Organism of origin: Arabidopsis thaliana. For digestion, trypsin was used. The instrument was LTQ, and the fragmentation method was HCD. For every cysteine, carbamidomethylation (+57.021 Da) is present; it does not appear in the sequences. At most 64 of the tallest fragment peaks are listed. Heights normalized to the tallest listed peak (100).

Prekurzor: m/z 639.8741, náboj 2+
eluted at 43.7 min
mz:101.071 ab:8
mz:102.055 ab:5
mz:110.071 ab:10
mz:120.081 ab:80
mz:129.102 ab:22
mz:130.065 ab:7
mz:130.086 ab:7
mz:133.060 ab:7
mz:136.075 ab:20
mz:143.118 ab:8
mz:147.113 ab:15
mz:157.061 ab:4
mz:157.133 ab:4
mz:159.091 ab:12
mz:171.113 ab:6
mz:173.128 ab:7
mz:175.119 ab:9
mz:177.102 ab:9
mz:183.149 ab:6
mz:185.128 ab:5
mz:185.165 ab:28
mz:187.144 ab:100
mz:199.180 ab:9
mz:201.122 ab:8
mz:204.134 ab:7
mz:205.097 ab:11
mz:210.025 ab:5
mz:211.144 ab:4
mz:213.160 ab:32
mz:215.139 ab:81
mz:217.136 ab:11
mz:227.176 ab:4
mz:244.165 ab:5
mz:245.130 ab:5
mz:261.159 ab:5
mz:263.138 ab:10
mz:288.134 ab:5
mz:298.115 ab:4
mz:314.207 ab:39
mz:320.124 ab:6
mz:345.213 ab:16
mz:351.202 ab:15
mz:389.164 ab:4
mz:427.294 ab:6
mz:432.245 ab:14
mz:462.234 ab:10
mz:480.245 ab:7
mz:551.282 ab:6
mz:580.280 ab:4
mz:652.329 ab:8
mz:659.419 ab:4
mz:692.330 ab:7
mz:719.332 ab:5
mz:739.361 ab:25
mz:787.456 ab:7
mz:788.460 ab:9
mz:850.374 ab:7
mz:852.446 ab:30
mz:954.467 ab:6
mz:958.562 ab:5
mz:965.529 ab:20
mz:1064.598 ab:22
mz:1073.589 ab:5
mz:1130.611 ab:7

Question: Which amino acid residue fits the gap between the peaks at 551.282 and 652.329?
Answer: A residue mass of 101.048, that of threonine (T), matches the observed gap of 101.047.

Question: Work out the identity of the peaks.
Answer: imm. E at 102.055 | imm. F at 120.081 | y(1)-H2O at 129.102 | y(1)-NH3 at 130.086 | y(1) at 147.113 | internal IS-CO at 173.128 | internal IV-CO at 185.165 | a(2) at 187.144 | internal II-CO at 199.180 | internal IS at 201.122 | y(2) at 204.134 | internal IV at 213.160 | b(2) at 215.139 | internal II at 227.176 | b(3) at 314.207 | y(3) at 351.202 | internal STAE at 389.164 | b(4) at 427.294 | y(4)-H2O at 462.234 | y(4) at 480.245 | y(5) at 551.282 | y(6) at 652.329 | y(7) at 739.361 | y(8) at 852.446 | y(9) at 965.529 | y(10) at 1064.598

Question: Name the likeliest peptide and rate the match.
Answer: TIVIISTAEFGK
Est. probability: 90%
Probably mixed in: FGDGLELLSPTK, charge 2, m/z 638.84; its peaks: b(2) at 205.097 | b(3) at 320.124 | y(3) at 345.213 | y(4) at 432.245 | y(7) at 787.456